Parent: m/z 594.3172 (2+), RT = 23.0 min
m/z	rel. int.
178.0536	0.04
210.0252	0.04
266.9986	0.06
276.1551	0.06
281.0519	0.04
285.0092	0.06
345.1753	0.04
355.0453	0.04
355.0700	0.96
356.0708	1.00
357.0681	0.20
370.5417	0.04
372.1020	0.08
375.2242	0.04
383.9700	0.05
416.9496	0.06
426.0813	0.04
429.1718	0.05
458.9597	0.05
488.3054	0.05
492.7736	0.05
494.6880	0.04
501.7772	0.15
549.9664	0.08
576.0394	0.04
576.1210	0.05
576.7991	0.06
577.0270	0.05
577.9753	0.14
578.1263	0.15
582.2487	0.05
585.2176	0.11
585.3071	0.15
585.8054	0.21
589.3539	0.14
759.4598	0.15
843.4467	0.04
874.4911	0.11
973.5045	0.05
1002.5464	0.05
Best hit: ANQDGITLVEK (99%)
Chemical formula: C50H86N14O19; Calculated monoisotopic mass: 1186.6194 Da; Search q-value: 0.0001; Neutral mass: 1186.620 Da
Assignments: y2 276.1551 | y3 375.2242 | b4 429.1718 | y4 488.3054 | y9-H2O²⁺ 492.7736 | y9²⁺ 501.7772 | b6-NH3 582.2487 | prec-H2O²⁺ 585.3071 | prec-NH3²⁺ 585.8054 | y5 589.3539 | y7 759.4598 | y8 874.4911 | y9 1002.5464

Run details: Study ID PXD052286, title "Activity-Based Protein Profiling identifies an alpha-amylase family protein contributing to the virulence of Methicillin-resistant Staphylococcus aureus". Sample species: Staphylococcus aureus. The sample: strain: USA300 JE2; material: cells; medium: tryptic soy agar with 100 mM MgCl2; time: 24 h growth; extract: streptavidin enrichment of probe-labelled proteins. The peptides result from digestion with trypsin. Instrument = LTQ Orbitrap; fragmentation = CID.